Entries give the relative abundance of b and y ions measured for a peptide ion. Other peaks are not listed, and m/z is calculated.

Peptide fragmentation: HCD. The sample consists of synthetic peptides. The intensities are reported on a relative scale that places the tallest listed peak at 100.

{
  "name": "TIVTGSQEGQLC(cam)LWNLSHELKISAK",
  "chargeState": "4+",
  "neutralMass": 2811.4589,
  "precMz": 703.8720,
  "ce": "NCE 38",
  "productMz": [147.113, 215.139, 218.150, 305.182, 314.207, 415.255, 418.266, 463.277, 472.277, 506.793, 546.361, 559.309, 563.335, 620.356, 659.445, 713.396, 769.938, 788.488, 816.410, 849.953, 873.431, 906.495, 925.547, 999.035, 1001.490, 1012.579, 1063.557, 1125.663, 1239.706, 1425.785, 1538.869, 1698.900],
  "intensity": [22, 100, 15, 54, 17, 5, 24, 7, 2, 5, 16, 3, 6, 9, 12, 16, 10, 11, 3, 13, 1, 7, 15, 6, 2, 23, 2, 9, 14, 9, 3, 3],
  "ann": ["y1", "b2", "y2", "y3", "b3", "b4", "y4", "y8++", "b5", "y9++", "y5", "b6", "y10++", "y11++", "y6", "y12++", "y13++", "y7", "b8", "y14++", "b9", "y15++", "y8", "y17++", "b10", "y9", "y18++", "y10", "y11", "y12", "y13", "y14"]
}

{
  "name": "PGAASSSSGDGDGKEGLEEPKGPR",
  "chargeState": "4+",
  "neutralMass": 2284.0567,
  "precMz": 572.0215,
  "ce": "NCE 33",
  "productMz": [155.081, 175.119, 226.119, 272.172, 277.674, 297.156, 329.193, 342.195, 384.188, 406.717, 413.895, 432.902, 457.288, 463.259, 471.220, 490.251, 491.769, 528.594, 547.601, 554.341, 556.291, 558.252, 576.611, 587.752, 605.622, 620.338, 634.633, 645.284, 648.849, 663.643, 680.784, 683.383, 687.322, 702.305, 706.362, 711.001, 730.009, 734.873, 737.326, 792.387, 801.848, 812.426, 817.332, 820.897, 864.413, 866.369, 874.354, 907.929, 925.510, 951.445, 982.532, 989.381, 994.961, 1030.480, 1046.402, 1111.574, 1174.497, 1296.691],
  "intensity": [76, 5, 77, 5, 100, 46, 38, 5, 17, 5, 4, 35, 16, 3, 12, 50, 22, 12, 23, 79, 34, 11, 35, 1, 34, 7, 31, 3, 44, 47, 5, 20, 30, 2, 14, 9, 15, 45, 2, 22, 4, 21, 13, 47, 39, 4, 1, 30, 3, 25, 15, 8, 18, 7, 2, 12, 2, 2],
  "ann": ["b2", "y1", "b3", "y2", "y5++", "b4", "y3", "y6++", "b5", "y7++", "y11+++", "y12+++", "y4", "y8++", "b6", "y14+++", "y9++", "y15+++", "y16+++", "y5", "y10++", "b7", "y17+++", "b14++", "y18+++", "y11++", "y19+++", "b8", "y12++", "y20+++", "b16++", "y6", "y21+++", "b9", "y13++", "y22+++", "y23+++", "y14++", "b17++", "y15++", "b18++", "y7", "b10", "y16++", "y17++", "b19++", "b11", "y18++", "y8", "y19++", "y9", "b12", "y20++", "y21++", "b13", "y10", "b14", "y12"]
}

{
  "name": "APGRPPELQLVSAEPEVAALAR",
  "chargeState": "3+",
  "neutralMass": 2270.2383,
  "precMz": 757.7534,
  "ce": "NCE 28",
  "productMz": [169.097, 175.119, 226.119, 359.240, 409.730, 413.743, 473.759, 501.314, 530.301, 579.835, 600.383, 623.351, 658.870, 705.368, 723.391, 729.425, 818.452, 826.478, 946.510, 955.521, 1026.558, 1059.595, 1113.590, 1158.663, 1212.658, 1245.695, 1325.742, 1445.775],
  "intensity": [4, 4, 2, 2, 2, 38, 14, 12, 28, 16, 10, 17, 4, 2, 8, 6, 6, 100, 8, 19, 12, 7, 32, 6, 7, 3, 3, 5],
  "ann": ["b2", "y1", "b3", "y3", "b8++", "y8++", "b9++", "y5", "b10++", "b11++", "y6", "b12++", "b13++", "b7", "b14++", "y7", "b8", "y8", "b9", "y9", "y10", "b10", "y11", "b11", "y12", "b12", "y13", "b14"]
}

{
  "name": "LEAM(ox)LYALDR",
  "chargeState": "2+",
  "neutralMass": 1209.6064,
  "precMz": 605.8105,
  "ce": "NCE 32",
  "productMz": [175.119, 243.134, 290.146, 314.171, 319.169, 375.711, 403.230, 449.229, 461.206, 474.267, 484.747, 549.268, 637.330, 737.354, 750.414, 808.391, 897.450, 968.487, 1097.530],
  "intensity": [30, 69, 11, 30, 1, 1, 15, 7, 14, 54, 4, 1, 100, 1, 87, 1, 18, 44, 10],
  "ann": ["y1", "b2", "y2", "b3", "y5++", "y6++", "y3", "y7++", "b4", "y4", "y8++", "y9++", "y5", "b6", "y6", "b7", "y7", "y8", "y9"]
}

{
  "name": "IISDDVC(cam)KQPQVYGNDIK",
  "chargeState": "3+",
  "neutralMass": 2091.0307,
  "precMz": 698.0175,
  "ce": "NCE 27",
  "productMz": [147.113, 227.175, 260.197, 314.207, 355.179, 375.224, 404.714, 429.234, 466.231, 468.743, 489.267, 517.269, 544.261, 546.288, 578.787, 581.299, 642.816, 643.330, 645.346, 692.350, 709.352, 725.361, 773.882, 774.896, 803.360, 808.420, 832.409, 889.923, 916.928, 931.455, 933.439, 936.479, 989.981, 1033.531, 1059.514, 1161.590, 1284.625, 1289.685, 1383.694, 1449.715],
  "intensity": [4, 30, 16, 3, 1, 1, 1, 1, 1, 1, 1, 13, 2, 8, 1, 1, 1, 2, 3, 4, 20, 12, 1, 7, 1, 11, 9, 9, 1, 2, 100, 2, 10, 29, 6, 4, 1, 2, 1, 1],
  "ann": ["y1", "b2", "y2", "b3", "y6++", "y3", "y7++", "b4", "b8++", "y8++", "y4", "y9++", "b5", "y5", "b10++", "y10++", "b11++", "b6", "y11++", "b12++", "y6", "y12++", "b13++", "y13++", "b7", "y7", "y14++", "y15++", "b16++", "b8", "y16++", "y8", "y17++", "y9", "b9", "y10", "b11", "y11", "b12", "y12"]
}

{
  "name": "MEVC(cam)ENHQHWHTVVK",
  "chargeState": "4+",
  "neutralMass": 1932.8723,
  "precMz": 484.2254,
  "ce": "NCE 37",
  "productMz": [147.113, 173.128, 246.181, 261.090, 345.250, 446.297, 583.356, 787.868, 906.494],
  "intensity": [100, 53, 65, 58, 27, 39, 12, 31, 11],
  "ann": ["y1", "y3++", "y2", "b2", "y3", "y4", "y5", "y12++", "y7"]
}

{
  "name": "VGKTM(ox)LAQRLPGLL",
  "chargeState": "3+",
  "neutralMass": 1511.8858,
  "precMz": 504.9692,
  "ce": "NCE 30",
  "productMz": [132.102, 157.097, 245.186, 267.141, 285.192, 302.207, 323.683, 359.202, 386.240, 399.260, 423.231, 501.282, 512.344, 533.275, 557.824, 564.334, 606.350, 634.861, 646.359, 668.445, 678.905, 691.403, 707.416, 717.396, 796.504, 845.455, 867.541, 980.625, 1001.556, 1114.640, 1268.714],
  "intensity": [54, 1, 8, 1, 4, 1, 3, 1, 3, 8, 1, 14, 2, 4, 23, 1, 3, 100, 5, 4, 2, 38, 11, 2, 15, 1, 4, 1, 2, 2, 1],
  "ann": ["y1", "b2", "y2", "b5++", "b3", "y3", "b6++", "b7++", "b4", "y4", "b8++", "b9++", "y5", "b5", "b10++", "y10++", "b11++", "b12++", "b6", "y6", "y12++", "b13++", "y13++", "b7", "y7", "b8", "y8", "y9", "b9", "b10", "b12"]
}

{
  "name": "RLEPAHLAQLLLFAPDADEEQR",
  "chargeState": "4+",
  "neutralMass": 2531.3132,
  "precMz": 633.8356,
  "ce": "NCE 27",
  "productMz": [175.119, 303.178, 414.915, 432.220, 452.610, 480.207, 501.633, 508.785, 515.725, 561.263, 565.327, 596.005, 621.870, 676.290, 678.411, 747.327, 751.946, 787.464, 862.354, 888.505, 893.504, 959.406, 1016.564, 1030.444, 1177.512],
  "intensity": [3, 2, 3, 2, 6, 89, 2, 21, 10, 6, 63, 2, 100, 11, 98, 14, 31, 14, 13, 2, 7, 70, 2, 7, 4],
  "ann": ["y1", "y2", "b11+++", "y3", "b12+++", "y8++", "b13+++", "b9++", "y9++", "y4", "b10++", "b16+++", "b11++", "y5", "b12++", "y6", "b13++", "b14++", "y7", "b8", "b16++", "y8", "b9", "y9", "y10"]
}

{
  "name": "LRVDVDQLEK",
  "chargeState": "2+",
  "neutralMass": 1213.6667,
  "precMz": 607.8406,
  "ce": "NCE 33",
  "productMz": [147.113, 270.192, 276.155, 349.695, 389.239, 413.725, 470.267, 484.288, 517.298, 583.356, 632.325, 698.383, 731.393, 826.442, 846.420, 939.526, 945.489, 1068.568],
  "intensity": [35, 6, 23, 13, 12, 11, 1, 25, 11, 13, 5, 92, 7, 100, 3, 45, 8, 42],
  "ann": ["y1", "b2", "y2", "b6++", "y3", "b7++", "b8++", "b4", "y4", "b5", "y5", "b6", "y6", "b7", "y7", "b8", "y8", "b9"]
}

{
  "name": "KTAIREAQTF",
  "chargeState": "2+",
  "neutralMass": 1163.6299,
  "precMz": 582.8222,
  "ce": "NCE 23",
  "productMz": [166.086, 230.150, 267.134, 395.193, 414.271, 449.759, 500.283, 518.775, 699.415, 751.373, 770.452, 864.457, 898.510, 935.495, 999.558, 1036.542],
  "intensity": [8, 11, 32, 5, 5, 32, 100, 4, 4, 10, 11, 8, 30, 45, 6, 94],
  "ann": ["y1", "b2", "y2", "y3", "b4", "b8++", "b9++", "y9++", "b6", "y6", "b7", "y7", "b8", "y8", "b9", "y9"]
}

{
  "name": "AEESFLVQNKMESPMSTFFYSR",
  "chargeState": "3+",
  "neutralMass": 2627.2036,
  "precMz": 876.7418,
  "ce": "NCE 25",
  "productMz": [175.119, 201.087, 330.130, 417.162, 568.266, 572.283, 611.782, 677.314, 719.351, 776.383, 820.399, 861.397, 862.892, 907.431, 926.921, 976.456, 1032.998, 1106.532, 1135.524, 1150.048, 1214.569, 1222.556, 1493.694],
  "intensity": [27, 51, 22, 14, 100, 42, 31, 33, 67, 36, 50, 38, 32, 54, 58, 89, 72, 38, 80, 29, 51, 36, 34],
  "ann": ["y1", "b2", "b3", "b4", "y9++", "y4", "y10++", "b6", "y5", "b7", "y6", "b15++", "y14++", "y7", "y15++", "y16++", "y17++", "y18++", "y9", "y19++", "y20++", "y10", "b13"]
}

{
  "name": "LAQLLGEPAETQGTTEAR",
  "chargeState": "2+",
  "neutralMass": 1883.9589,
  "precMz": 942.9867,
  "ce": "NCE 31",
  "productMz": [175.119, 185.128, 246.156, 313.187, 426.271, 476.246, 539.355, 577.294, 580.781, 596.377, 634.315, 725.419, 762.374, 863.422, 992.464, 1063.501, 1160.554, 1289.597, 1346.618, 1459.702, 1572.786],
  "intensity": [2, 5, 6, 38, 15, 2, 3, 1, 4, 2, 6, 2, 3, 10, 5, 3, 100, 12, 66, 23, 7],
  "ann": ["y1", "b2", "y2", "b3", "b4", "y4", "b5", "y5", "y11++", "b6", "y6", "b7", "y7", "y8", "y9", "y10", "y11", "y12", "y13", "y14", "y15"]
}

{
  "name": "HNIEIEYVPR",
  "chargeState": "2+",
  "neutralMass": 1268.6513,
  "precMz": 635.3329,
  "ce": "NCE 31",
  "productMz": [175.119, 252.109, 272.172, 365.193, 371.240, 494.236, 534.303, 607.320, 663.346, 736.362, 776.430, 899.426, 905.473, 998.494, 1018.557, 1132.600],
  "intensity": [8, 100, 19, 21, 6, 18, 24, 6, 26, 6, 48, 4, 66, 4, 90, 88],
  "ann": ["y1", "b2", "y2", "b3", "y3", "b4", "y4", "b5", "y5", "b6", "y6", "b7", "y7", "b8", "y8", "y9"]
}

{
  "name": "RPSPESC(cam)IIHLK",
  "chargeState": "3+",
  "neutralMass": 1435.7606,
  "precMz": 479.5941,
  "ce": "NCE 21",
  "productMz": [254.161, 255.674, 260.197, 327.664, 341.193, 397.256, 407.679, 435.747, 464.221, 510.340, 567.289, 592.311, 623.424, 645.835, 654.321, 783.455, 814.351, 870.487],
  "intensity": [34, 8, 29, 9, 9, 25, 7, 65, 21, 100, 71, 10, 78, 32, 33, 43, 56, 32],
  "ann": ["b2", "y4++", "y2", "b6++", "b3", "y3", "b7++", "y7++", "b8++", "y4", "b5", "y10++", "y5", "b11++", "b6", "y6", "b7", "y7"]
}